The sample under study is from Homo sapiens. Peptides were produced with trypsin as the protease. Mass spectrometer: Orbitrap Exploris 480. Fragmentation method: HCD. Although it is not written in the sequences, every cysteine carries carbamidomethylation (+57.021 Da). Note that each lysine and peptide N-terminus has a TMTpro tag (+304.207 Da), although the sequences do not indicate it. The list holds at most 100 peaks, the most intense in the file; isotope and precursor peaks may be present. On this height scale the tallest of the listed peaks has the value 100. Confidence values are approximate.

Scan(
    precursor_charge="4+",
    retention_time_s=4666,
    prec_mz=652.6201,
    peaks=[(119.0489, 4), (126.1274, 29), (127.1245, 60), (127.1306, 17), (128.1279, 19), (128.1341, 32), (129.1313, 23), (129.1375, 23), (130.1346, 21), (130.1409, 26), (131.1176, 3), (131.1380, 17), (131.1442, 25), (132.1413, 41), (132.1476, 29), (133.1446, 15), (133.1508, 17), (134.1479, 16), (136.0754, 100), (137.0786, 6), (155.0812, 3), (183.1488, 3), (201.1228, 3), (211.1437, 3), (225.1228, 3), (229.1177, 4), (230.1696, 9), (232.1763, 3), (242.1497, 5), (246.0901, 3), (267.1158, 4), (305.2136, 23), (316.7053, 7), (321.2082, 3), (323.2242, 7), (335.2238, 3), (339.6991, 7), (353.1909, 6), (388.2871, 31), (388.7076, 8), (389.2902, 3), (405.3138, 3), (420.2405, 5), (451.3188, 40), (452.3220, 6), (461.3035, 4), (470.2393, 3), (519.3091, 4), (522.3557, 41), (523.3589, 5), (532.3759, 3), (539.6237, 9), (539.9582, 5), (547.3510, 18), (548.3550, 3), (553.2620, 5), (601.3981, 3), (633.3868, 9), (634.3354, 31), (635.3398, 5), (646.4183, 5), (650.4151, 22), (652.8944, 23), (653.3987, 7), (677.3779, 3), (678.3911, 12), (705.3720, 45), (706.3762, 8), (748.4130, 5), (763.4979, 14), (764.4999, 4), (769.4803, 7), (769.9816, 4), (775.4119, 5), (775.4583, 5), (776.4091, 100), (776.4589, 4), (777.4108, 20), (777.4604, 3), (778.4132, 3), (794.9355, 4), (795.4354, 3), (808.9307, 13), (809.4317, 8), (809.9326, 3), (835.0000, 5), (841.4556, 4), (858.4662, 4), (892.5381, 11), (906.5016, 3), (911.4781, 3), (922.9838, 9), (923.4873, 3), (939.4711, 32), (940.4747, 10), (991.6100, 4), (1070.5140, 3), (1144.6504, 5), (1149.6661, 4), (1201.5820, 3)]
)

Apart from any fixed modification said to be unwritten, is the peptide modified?
Negative.

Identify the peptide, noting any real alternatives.
DVDAAYMNKVELQAK 99%

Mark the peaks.
451.32 y1, 522.36 y2, 650.42 y3, 763.50 y4, 892.54 y5, 991.61 y6, 769.48 y8 2+, 835.00 y9 2+, 420.24 b1, 519.31 b2, 634.34 b3, 705.37 b4, 776.41 b5, 939.47 b6, 1070.51 b7, 808.93 b9 2+, 858.47 b10 2+, 922.98 b11 2+, 633.39 y3-NH3, 677.38 a4, 748.41 a5, 911.48 a6, 201.12 internal-VE-CO, 229.12 internal-VE, 242.15 internal-LQ, 246.09 internal-MN, 532.38 internal-KV, 547.35 internal-NK, 646.42 internal-NKV, 678.39 internal-MNK, 775.46 internal-NKVE, 777.46 internal-MNKV, 841.46 internal-YMNK, 136.08 Y immonium, 305.21 whole tag, 126.13 tag reporter, 127.12 tag reporter, 127.13 tag reporter, 128.13 tag reporter, 128.13 tag reporter, 129.13 tag reporter, 129.14 tag reporter, 130.13 tag reporter, 130.14 tag reporter, 131.14 tag reporter, 131.14 tag reporter, 132.14 tag reporter, 132.15 tag reporter, 133.14 tag reporter, 133.15 tag reporter, 134.15 tag reporter, 137.08 Y immonium M+1, 452.32 y1 M+1, 523.36 y2 M+1, 548.36 internal-NK M+1, 635.34 b3 M+1, 706.38 b4 M+1, 764.50 y4 M+1, 769.98 y8 2+ M+1, 776.46 internal-NKVE M+1, 777.41 b5 M+1, 778.41 b5 M+2, 809.43 b9 2+ M+1, 809.93 b9 2+ M+2, 923.49 b11 2+ M+1, 940.47 b6 M+1

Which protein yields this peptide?
Keratin, type II cytoskeletal 6A (KRT6A, P02538), residues 273 to 287 (shared; other genes: 3).

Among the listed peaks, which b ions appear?
b1, b2, b3, b4, b5, b6, b7, b9, b10 and b11.

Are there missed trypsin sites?
Cleavage was missed after K9, for a total of 1.

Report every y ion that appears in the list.
y1, y2, y3, y4, y5, y6, y8 and y9.